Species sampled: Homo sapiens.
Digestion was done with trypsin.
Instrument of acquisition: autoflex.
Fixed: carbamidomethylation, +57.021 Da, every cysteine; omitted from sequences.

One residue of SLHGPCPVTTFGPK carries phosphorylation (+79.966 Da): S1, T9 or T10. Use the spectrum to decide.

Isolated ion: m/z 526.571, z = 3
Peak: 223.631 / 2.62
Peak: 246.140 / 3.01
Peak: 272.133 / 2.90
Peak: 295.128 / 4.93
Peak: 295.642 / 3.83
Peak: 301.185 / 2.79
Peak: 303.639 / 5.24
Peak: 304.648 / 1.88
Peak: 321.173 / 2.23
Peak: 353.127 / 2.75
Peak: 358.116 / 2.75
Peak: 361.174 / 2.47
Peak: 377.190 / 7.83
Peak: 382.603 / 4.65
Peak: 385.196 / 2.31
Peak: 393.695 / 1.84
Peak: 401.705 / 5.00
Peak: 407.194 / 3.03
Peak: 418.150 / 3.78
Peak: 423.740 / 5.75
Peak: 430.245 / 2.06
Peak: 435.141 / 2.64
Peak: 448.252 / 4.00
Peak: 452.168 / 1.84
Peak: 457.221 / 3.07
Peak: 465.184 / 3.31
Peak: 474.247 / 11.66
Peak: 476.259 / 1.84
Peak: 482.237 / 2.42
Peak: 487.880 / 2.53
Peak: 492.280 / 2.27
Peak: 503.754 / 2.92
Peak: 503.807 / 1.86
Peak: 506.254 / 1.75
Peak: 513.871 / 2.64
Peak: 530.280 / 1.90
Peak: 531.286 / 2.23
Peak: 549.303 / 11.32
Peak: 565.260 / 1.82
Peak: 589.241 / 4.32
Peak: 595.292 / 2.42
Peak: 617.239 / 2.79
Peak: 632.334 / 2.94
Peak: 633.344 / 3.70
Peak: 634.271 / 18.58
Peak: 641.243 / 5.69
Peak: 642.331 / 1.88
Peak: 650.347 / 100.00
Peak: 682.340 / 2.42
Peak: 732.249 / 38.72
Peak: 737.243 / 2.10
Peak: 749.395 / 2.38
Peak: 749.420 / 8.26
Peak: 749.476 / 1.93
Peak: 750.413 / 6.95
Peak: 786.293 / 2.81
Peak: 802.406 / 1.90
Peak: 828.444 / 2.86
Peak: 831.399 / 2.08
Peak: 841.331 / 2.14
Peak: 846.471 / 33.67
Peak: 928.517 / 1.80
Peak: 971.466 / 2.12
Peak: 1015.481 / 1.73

S1, not T9, is consistent with y6 at 650.347, b6 at 732.249 and y8 at 846.471. Evidence: y6 at 650.347, b6 at 732.249 and y8 at 846.471. Fits S1. Does not fit T10. The peptide is S(ph)LHGPCPVTTFGPK; the site is S1.

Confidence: almost certain
Peak assignments:
301.185 → y3
448.252 → y4
549.303 → y5
650.347 → y6
749.420 → y7
846.471 → y8
423.740 → y8^2
503.754 → y9^2
418.150 → b3
732.249 → b6
430.245 → y4-H2O
531.286 → y5-H2O
632.334 → y6-H2O
377.190 → b4-H3PO4
474.247 → b5-H3PO4
634.271 → b6-H3PO4
407.194 → int TTFG
452.168 → int HGPC